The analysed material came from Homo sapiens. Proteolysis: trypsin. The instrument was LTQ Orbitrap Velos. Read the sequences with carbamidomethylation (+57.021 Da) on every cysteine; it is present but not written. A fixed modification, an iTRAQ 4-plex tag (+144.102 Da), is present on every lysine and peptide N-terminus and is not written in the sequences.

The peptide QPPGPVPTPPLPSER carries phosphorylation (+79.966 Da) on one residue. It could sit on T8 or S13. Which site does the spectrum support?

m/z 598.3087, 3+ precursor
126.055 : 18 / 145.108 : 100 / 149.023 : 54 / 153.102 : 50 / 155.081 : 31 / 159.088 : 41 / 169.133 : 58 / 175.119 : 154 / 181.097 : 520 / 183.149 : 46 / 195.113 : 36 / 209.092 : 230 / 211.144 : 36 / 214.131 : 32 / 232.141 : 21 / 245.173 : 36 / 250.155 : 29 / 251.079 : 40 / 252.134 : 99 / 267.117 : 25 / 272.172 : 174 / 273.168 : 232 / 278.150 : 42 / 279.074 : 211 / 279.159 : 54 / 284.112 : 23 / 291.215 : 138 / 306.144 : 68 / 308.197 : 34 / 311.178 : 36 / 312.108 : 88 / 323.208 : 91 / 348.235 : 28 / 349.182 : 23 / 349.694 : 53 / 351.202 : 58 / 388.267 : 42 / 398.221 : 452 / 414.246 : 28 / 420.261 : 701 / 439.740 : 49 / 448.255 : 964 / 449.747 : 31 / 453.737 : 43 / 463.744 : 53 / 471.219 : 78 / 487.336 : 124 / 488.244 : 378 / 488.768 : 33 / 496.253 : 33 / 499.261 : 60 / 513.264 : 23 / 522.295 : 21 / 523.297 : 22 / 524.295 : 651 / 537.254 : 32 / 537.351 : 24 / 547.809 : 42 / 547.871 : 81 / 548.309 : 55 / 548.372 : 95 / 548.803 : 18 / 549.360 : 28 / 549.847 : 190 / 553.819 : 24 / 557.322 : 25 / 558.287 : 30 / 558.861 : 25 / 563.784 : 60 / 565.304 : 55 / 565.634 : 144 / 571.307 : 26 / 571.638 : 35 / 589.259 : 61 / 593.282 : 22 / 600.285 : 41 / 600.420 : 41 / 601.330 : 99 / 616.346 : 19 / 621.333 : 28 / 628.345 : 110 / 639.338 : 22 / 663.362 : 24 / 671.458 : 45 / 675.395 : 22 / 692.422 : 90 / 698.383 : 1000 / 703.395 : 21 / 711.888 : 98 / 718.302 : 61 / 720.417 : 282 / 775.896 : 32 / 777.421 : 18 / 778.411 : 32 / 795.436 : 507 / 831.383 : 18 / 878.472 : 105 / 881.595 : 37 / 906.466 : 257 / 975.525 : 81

What is seen for y_7(2+) at 398.221, y_6 at 698.383 and y_7 at 795.436 fits T8 and does not fit S13. site: T8 | peptide: QPPGPVPT[+79.9663]PPLPSER.

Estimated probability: 99%
Identified fragments: 175.12 (y_1) | 488.24 (y_4) | 601.33 (y_5) | 698.38 (y_6) | 349.69 (y_6(2+)) | 795.44 (y_7) | 398.22 (y_7(2+)) | 537.25 (y_9(2+)) | 273.17 (b_1) | 524.30 (b_4) | 720.42 (b_6) | 471.22 (y_4-17) | 777.42 (y_7-18) | 778.41 (y_7-17) | 878.47 (y_8-98) | 439.74 (y_8-98(2+)) | 975.53 (y_9-98) | 663.36 (y_13-98(2+)) | 711.89 (y_14-98(2+)) | 703.40 (b_6-17) | 245.17 (a_1) | 692.42 (a_6) | 155.08 (internal PG) | 183.15 (internal PL-28) | 195.11 (internal PP) | 211.14 (internal PL) | 251.08 (internal PT[+79.9663]-28) | 252.13 (internal PPG) | 279.07 (internal PT[+79.9663]) | 308.20 (internal PPL) | 349.18 (internal PPGP) | 351.20 (internal PGPV) | 448.26 (internal PPGPV) | 145.11 (whole tag)